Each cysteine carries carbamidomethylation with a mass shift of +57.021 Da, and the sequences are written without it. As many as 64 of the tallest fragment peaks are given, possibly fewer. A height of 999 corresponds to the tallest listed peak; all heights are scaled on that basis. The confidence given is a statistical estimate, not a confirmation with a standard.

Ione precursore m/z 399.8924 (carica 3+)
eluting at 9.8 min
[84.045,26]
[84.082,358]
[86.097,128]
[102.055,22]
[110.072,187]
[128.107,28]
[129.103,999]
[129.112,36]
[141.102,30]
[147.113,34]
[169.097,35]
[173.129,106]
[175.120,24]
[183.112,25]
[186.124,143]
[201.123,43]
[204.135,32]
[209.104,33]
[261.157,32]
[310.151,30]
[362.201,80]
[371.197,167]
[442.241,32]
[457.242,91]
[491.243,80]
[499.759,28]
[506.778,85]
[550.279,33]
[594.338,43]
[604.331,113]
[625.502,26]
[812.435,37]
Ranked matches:
1) GKVTAHIETGGK	almost certain
Calculated monoisotopic mass: 1196.6513 Da
Error: +3.4 ppm
Intensity explained: 92%
Observed mass: 1196.655 Da
Peak labels:
[84.045,26] immonium E-H2O
[84.082,358] immonium K-NH3
[86.097,128] immonium L/I
[102.055,22] immonium E
[110.072,187] immonium H
[128.107,28] unassigned
[129.103,999] y1-H2O
[129.112,36] unassigned
[141.102,30] unassigned
[147.113,34] y1
[169.097,35] b2-NH3
[173.129,106] int VT-CO
[175.120,24] unassigned
[183.112,25] int VT-H2O
[186.124,143] b2
[201.123,43] int VT
[204.135,32] y2
[209.104,33] int AH
[261.157,32] y3
[310.151,30] int TAH
[362.201,80] y4
[371.197,167] y7++
[442.241,32] unassigned
[457.242,91] y9++
[491.243,80] y5
[499.759,28] unassigned
[506.778,85] y10++
[550.279,33] unassigned
[594.338,43] b6
[604.331,113] y6
[625.502,26] unassigned
[812.435,37] y8

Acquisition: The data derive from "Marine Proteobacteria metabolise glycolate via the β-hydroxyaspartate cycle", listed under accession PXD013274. Sample organism: Paracoccus denitrificans PD1222. The proteins had been digested by trypsin. Spectrometer: Q Exactive.